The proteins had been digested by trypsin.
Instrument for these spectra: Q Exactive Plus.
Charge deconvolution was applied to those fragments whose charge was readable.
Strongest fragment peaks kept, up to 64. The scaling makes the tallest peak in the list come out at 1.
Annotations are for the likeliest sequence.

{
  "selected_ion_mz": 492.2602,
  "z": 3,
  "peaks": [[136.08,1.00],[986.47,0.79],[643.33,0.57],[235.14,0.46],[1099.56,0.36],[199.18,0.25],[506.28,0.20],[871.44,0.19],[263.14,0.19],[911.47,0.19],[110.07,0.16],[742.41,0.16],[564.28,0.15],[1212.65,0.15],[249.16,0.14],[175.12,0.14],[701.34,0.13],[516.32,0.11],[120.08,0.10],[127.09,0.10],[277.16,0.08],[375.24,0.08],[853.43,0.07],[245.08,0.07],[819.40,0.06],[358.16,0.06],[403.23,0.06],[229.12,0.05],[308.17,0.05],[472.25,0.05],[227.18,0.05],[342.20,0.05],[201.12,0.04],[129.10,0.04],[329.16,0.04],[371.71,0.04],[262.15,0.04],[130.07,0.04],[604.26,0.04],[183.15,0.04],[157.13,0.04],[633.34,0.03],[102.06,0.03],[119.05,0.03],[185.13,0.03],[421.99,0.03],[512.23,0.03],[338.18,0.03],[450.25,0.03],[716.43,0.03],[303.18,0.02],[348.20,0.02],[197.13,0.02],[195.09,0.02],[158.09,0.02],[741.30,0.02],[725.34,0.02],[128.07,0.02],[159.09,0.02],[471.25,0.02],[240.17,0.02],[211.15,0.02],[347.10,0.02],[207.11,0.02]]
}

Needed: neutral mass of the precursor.
A neutral mass of 1473.759 Da follows from (m/z − 1.00728) × 3.

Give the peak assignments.
175.12  y1 +R
262.15  y2 +S
375.24  y3 +L
506.28  y4 +M
643.33  y5 +H
742.41  y6 +V
371.71  y6(2+)
871.44  y7 +E
986.47  y8 +D
1099.56  y9 +I
1212.65  y10 +L
263.14  b2 +VY
158.09  y1-NH3
853.43  y7-H2O
235.14  a2
199.18  int. LI-CO
201.12  int. LS
227.18  int. LI
229.12  int. ID
245.08  int. DE
249.16  int. YL-CO
277.16  int. YL
342.20  int. LID
358.16  int. IDE
471.25  int. LIDE
102.06  imm E
110.07  imm H
136.08  imm Y

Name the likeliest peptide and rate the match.
VYLIDEVHMLSR
Probability: 0.99

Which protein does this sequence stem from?
DNA polymerase III subunit gamma/tau (dnaX, A0A4V1Q6R9), residues 122 to 133; number of other genes with the same peptide: 1.

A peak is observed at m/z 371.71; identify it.
For m/z 371.71, the assignment is y6(2+): the last 6 residues (VHMLSR), charge 2+.

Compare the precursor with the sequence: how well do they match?
A theoretical m/z of 492.2623 puts the error at -4.2 ppm.